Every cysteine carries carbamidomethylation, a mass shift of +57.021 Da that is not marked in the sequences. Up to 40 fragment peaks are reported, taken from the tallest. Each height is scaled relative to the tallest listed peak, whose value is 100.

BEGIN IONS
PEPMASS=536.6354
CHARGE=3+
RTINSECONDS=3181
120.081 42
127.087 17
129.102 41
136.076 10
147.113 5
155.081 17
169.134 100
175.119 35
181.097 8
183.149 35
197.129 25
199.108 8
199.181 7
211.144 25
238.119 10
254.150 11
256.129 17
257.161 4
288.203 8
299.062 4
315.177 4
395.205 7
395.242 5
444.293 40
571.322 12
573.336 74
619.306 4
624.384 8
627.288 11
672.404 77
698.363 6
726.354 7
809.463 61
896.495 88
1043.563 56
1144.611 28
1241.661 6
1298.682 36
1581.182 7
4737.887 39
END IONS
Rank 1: LPVGPTFSHVEGLVR
Conf.: 0.99
Modified residues: none | Theoretical neutral mass: 1606.8831 Da | Precursor mass error: +0.8 ppm | Share of listed intensity explained: 82% | Bonds covered: 11 of 14 | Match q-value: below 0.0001
Peaks accounted for: 175.119 y1 +R, 444.293 y4 +GLV, 573.336 y5 +E, 672.404 y6 +V, 809.463 y7 +H, 896.495 y8 +S, 1043.563 y9 +F, 1144.611 y10 +T, 1241.661 y11 +P, 1298.682 y12 +G, 211.144 b2 +LP, 257.161 y2-NH3, 183.149 a2, 127.087 int(GP-CO), 155.081 int(GP), 169.134 int(PV-CO), 181.097 int(PT-H2O), 197.129 int(PV), 199.108 int(PT), 238.119 int(GPT-H2O), 254.150 int(PVG), 256.129 int(GPT), 120.081 immonium F

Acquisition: The sample originates from Schistosoma mansoni. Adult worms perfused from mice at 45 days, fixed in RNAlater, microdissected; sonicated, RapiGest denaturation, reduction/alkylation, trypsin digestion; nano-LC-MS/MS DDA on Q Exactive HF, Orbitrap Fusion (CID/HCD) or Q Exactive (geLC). Experimental condition: material: esophageal fragment; time: adult, 45 days after mouse infection. The enzyme used for digestion was trypsin.